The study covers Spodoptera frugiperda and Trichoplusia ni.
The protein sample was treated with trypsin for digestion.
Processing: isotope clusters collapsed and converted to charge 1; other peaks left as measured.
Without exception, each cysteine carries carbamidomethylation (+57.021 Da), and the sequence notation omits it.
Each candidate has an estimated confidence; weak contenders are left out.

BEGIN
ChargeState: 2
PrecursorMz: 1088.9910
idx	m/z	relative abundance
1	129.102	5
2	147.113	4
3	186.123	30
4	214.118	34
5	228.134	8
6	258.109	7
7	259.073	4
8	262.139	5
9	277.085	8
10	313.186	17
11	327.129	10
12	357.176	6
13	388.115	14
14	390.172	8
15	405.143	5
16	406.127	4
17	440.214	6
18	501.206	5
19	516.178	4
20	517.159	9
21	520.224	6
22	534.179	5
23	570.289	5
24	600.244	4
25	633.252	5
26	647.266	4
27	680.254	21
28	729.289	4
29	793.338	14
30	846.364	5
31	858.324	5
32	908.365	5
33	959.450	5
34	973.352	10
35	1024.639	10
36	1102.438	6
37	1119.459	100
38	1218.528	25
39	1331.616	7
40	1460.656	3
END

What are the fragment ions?
y1 +K (147.113), y2 +D (262.139), y4 +EE (520.224), y5 +C (680.254), y6 +I (793.338), y7 +D (908.365), y9 +PN (1119.459), y10 +V (1218.528), y11 +I (1331.616), y12 +E (1460.656), b2 +NV (214.118), b3 +V (313.186), b5 +QE (570.289), b7 +M(ox)E (846.364), b8 +I (959.450), y1-H2O (129.102), y9-NH3 (1102.438), a2 (186.123), int(VQ) (228.134), int(QE) (258.109), int(EM(ox)-H2O) (259.073), int(EM(ox)) (277.085), int(PND) (327.129), int(VQE) (357.176), int(EM(ox)E-H2O) (388.115), int(M(ox)EI) (390.172), int(QEM(ox)) (405.143), int(EM(ox)E) (406.127), int(PNDI) (440.214), int(PNDIC) (600.244), int(PNDICE) (729.289)

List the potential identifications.
NVVQEM(ox)EIVPNDICEEDK (99%)

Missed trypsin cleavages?
Zero missed sites.

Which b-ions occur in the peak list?
b2, b3, b5, b7 and b8.

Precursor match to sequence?
theoretical_mz=1088.9905; error=+0.5 ppm.

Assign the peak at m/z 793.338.
Assignment for m/z 793.338: y6, i.e. the last 6 residues (ICEEDK), charge 1+.